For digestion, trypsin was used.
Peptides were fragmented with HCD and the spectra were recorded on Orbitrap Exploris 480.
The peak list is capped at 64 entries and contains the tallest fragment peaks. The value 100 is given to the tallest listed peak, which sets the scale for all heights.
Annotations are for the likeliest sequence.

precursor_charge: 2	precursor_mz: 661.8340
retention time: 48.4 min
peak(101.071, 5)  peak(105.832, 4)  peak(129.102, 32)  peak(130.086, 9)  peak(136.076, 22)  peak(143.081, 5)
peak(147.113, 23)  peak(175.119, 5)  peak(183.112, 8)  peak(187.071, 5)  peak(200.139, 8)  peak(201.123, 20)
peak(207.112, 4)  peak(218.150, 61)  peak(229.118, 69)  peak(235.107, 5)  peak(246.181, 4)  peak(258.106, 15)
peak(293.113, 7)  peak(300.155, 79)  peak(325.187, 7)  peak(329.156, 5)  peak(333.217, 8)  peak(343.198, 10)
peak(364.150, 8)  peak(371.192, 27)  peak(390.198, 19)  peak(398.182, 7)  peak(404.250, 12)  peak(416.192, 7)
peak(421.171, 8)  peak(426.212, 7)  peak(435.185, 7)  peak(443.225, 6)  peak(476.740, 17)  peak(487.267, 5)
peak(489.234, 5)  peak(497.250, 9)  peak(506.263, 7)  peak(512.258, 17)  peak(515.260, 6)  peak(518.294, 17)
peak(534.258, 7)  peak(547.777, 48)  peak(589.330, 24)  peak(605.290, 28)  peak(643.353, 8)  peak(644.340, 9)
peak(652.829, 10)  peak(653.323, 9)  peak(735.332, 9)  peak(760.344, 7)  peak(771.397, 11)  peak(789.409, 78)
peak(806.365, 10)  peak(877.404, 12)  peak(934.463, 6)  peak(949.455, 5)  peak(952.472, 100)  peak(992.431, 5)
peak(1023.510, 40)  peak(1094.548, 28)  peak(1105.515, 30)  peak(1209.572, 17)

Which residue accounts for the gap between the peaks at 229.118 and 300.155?
gap=71.037; residue=alanine (A); residue mass=71.037

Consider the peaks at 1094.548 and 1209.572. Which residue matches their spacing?
The spacing comes out at 115.024. That corresponds to aspartate (D), residue mass 115.027.

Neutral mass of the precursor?
By the relation M = (m/z − 1.00728) × 2, M is 1321.653 Da.

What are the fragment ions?
y1-H2O at 129.102 | y1-NH3 at 130.086 | Y immonium at 136.076 | AA internal at 143.081 | y1 at 147.113 | DA internal at 187.071 | y2-H2O at 200.139 | a2 at 201.123 | AY-CO internal at 207.112 | y2 at 218.150 | b2 at 229.118 | AY internal at 235.107 | YE internal at 293.113 | b3 at 300.155 | a4 at 343.198 | AYE internal at 364.150 | b4 at 371.192 | y4 at 390.198 | DAAY internal at 421.171 | AAYE internal at 435.185 | y9^2 at 476.740 | a5 at 506.263 | y10^2 at 512.258 | y5 at 518.294 | b5 at 534.258 | y11^2 at 547.777 | y6 at 589.330 | y12^2 at 605.290 | p-H2O^2 at 652.829 | p-NH3^2 at 653.323 | y8-H2O at 771.397 | y8 at 789.409 | y9-H2O at 934.463 | y9 at 952.472 | y10 at 1023.510 | y11 at 1094.548 | b11 at 1105.515 | y12 at 1209.572

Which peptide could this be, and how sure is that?
LDAAYEAAKGDAK
Probability: 0.99

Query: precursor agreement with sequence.
m/z calculated: 661.8330. Resulting error: +1.6 ppm.

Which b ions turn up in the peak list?
b2, b3, b4, b5 and b11.